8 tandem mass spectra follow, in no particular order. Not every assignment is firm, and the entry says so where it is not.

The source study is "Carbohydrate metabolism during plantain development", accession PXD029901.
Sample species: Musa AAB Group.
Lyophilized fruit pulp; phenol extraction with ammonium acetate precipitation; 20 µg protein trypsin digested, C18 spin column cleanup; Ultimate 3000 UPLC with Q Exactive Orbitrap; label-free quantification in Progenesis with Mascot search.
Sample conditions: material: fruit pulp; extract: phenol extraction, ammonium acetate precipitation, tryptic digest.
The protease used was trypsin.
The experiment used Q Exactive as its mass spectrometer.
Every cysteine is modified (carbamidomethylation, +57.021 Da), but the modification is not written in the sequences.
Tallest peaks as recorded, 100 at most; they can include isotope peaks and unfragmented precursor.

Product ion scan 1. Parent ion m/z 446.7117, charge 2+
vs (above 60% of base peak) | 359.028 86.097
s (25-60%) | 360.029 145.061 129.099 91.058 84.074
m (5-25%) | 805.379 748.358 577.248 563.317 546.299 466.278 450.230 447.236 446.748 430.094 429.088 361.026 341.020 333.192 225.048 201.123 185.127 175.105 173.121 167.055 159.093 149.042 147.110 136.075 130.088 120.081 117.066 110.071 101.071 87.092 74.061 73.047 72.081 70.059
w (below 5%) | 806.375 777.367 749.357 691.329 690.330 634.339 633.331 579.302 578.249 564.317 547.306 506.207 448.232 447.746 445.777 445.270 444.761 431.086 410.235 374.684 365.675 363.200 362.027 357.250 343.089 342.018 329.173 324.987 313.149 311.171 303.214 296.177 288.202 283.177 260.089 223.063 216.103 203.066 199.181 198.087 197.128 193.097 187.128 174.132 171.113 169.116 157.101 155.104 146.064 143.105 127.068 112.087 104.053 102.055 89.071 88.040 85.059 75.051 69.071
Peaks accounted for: nothing assigned
Best match: no confident match

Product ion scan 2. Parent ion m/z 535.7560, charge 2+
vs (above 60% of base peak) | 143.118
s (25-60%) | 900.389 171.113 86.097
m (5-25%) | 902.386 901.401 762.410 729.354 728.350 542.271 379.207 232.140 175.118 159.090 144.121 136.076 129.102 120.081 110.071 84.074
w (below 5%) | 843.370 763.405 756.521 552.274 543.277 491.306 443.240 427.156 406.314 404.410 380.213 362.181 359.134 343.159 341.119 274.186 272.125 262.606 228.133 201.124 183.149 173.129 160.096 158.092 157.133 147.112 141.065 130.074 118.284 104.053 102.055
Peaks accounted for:
m/z 175.12: y1+ +R
m/z 232.14: y2+ +G
m/z 379.21: y3+ +F
m/z 542.27: y4+ +Y
m/z 728.35: y5+ +W
m/z 843.37: y6+ +D
m/z 900.39: y7+ +G
m/z 171.11: b2+ +AV
m/z 228.13: b3+ +G
m/z 343.16: b4+ +D
m/z 158.09: y1-NH3+
m/z 362.18: y3-NH3+
m/z 143.12: a2+
m/z 272.13: internal VGD
m/z 359.13: internal GDW
m/z 120.08: immonium F
m/z 136.08: immonium Y
m/z 159.09: immonium W
m/z 144.12: a2+ 13C
m/z 380.21: y3+ 13C
m/z 543.28: y4+ 13C
m/z 729.35: y5+ 13C
m/z 901.40: y7+ 13C
Best match: AVGDWYFGR 0.98

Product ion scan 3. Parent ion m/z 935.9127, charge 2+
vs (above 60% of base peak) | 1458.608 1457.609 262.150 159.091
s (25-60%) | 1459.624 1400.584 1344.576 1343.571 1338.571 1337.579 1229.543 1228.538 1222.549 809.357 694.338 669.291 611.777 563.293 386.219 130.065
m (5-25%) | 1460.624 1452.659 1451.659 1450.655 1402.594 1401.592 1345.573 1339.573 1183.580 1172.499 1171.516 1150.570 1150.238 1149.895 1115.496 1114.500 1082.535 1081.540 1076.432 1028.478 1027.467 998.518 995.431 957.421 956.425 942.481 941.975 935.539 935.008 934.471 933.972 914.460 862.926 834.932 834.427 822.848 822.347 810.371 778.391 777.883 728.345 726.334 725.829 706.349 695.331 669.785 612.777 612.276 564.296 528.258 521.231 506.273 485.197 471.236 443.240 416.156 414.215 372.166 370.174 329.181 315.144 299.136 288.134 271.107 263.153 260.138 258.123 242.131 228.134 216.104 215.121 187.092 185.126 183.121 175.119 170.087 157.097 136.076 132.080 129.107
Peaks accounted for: nothing assigned
Best match: not identified

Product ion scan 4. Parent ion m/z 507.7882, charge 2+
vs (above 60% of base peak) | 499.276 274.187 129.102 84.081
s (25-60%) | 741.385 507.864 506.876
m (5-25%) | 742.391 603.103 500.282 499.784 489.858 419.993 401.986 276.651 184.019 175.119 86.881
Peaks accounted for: nothing assigned
Best match: not identified

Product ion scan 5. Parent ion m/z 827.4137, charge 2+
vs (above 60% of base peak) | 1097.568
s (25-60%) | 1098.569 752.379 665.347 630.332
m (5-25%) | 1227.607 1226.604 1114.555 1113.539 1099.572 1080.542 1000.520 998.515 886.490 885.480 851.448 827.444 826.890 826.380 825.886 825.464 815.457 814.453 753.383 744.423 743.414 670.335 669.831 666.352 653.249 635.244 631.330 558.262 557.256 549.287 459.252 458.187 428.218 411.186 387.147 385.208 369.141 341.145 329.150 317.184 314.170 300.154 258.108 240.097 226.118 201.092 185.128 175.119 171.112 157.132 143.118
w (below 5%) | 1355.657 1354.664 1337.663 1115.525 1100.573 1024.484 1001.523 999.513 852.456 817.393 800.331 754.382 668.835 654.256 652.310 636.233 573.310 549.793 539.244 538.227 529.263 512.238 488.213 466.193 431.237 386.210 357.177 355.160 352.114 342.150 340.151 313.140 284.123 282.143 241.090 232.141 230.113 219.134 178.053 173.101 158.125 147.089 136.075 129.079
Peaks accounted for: nothing assigned
Best match: not identified

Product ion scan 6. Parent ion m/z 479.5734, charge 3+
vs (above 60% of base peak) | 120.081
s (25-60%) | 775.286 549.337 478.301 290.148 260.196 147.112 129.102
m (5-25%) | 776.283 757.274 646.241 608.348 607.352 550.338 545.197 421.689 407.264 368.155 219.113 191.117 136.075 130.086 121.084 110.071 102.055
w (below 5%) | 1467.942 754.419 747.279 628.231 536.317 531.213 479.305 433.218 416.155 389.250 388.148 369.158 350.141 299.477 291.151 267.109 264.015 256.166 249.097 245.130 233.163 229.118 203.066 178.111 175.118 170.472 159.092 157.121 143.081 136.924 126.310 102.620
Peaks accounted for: nothing assigned
Best match: no reliable match

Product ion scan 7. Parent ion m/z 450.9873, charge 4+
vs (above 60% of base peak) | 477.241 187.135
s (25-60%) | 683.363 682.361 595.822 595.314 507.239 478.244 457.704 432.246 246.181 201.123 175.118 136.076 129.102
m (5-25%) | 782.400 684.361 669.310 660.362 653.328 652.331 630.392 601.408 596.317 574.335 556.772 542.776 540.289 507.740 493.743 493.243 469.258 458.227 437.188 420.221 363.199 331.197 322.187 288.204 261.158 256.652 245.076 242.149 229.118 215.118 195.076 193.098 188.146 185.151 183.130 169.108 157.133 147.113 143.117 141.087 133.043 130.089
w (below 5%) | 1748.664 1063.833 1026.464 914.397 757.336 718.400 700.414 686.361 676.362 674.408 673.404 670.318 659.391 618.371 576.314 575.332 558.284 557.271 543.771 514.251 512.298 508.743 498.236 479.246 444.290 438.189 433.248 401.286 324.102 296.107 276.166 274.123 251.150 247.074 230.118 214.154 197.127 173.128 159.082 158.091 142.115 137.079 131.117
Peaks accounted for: nothing assigned
Best match: unassigned

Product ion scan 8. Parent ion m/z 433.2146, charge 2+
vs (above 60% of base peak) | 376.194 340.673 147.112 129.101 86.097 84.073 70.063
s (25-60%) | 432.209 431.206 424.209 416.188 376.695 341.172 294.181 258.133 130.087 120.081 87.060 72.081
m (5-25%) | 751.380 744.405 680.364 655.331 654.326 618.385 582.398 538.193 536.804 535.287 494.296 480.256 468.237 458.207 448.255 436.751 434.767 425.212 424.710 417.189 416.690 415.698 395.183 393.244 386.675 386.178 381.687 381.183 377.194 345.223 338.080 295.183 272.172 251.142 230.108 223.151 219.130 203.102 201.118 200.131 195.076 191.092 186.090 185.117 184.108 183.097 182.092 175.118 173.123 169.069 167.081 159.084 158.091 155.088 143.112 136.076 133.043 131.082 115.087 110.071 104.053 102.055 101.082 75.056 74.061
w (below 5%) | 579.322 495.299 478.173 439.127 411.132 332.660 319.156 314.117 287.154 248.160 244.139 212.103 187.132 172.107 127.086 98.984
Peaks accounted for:
m/z 147.11: y1+ +K
m/z 294.18: y2+ +F
m/z 448.26: y4+ +PG
m/z 535.29: y5+ +S
m/z 129.10: y1-H2O+
m/z 130.09: y1-NH3+
m/z 182.09: b2-H2O+
m/z 314.12: b3-NH3+
m/z 172.11: a2+
m/z 424.21: p-H2O++
m/z 70.06: immonium P
m/z 104.05: immonium M
m/z 120.08: immonium F
m/z 295.18: y2+ 13C
m/z 424.71: p-H2O++ 13C
m/z 425.21: p-H2O++ 13C2
Best match: QAMSPGFK 0.80